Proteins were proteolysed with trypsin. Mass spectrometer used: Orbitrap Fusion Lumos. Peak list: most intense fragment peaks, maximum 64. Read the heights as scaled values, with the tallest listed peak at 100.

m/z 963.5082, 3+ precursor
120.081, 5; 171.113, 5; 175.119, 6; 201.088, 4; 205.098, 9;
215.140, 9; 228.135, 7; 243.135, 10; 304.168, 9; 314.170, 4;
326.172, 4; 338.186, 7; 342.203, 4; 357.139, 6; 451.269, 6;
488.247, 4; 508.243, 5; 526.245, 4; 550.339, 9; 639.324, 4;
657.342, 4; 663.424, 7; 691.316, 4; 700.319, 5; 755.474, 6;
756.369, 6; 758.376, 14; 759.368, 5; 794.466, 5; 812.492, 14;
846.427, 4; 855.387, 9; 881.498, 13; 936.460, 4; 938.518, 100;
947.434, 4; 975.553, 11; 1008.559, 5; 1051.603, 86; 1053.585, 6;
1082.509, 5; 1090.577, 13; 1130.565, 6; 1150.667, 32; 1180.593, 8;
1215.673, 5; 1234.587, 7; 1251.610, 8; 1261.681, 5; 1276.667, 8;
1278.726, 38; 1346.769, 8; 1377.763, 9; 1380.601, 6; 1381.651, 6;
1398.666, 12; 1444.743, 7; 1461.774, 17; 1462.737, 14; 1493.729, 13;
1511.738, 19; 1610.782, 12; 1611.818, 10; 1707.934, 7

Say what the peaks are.
171.113 is int IG, 175.119 is y1, 201.088 is int AE, 215.140 is a2, 228.135 is int VQ, 243.135 is b2, 314.170 is b3, 338.186 is y2, 342.203 is int ELV, 451.269 is y3, 550.339 is y4, 657.342 is b6, 663.424 is y5, 756.369 is b14++, 794.466 is y6, 881.498 is y7, 938.518 is y8, 1008.559 is y18++, 1051.603 is y9, 1150.667 is y10, 1251.610 is b12-H2O, 1278.726 is y11, 1398.666 is b13, 1493.729 is b14-H2O, 1511.738 is b14, 1610.782 is b15

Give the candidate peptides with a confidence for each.
ELAETLSEATHSELVQVIGSMIVIYR 99%
Probable second peptide in the scan: GFVFPGSDIYGGLSNTWDYGPLGVELK, charge 3, m/z 963.48; its peaks: 205.098 is b2, 304.168 is b3, 755.474 is y7, 812.492 is y8, 975.553 is y9, 1276.667 is y11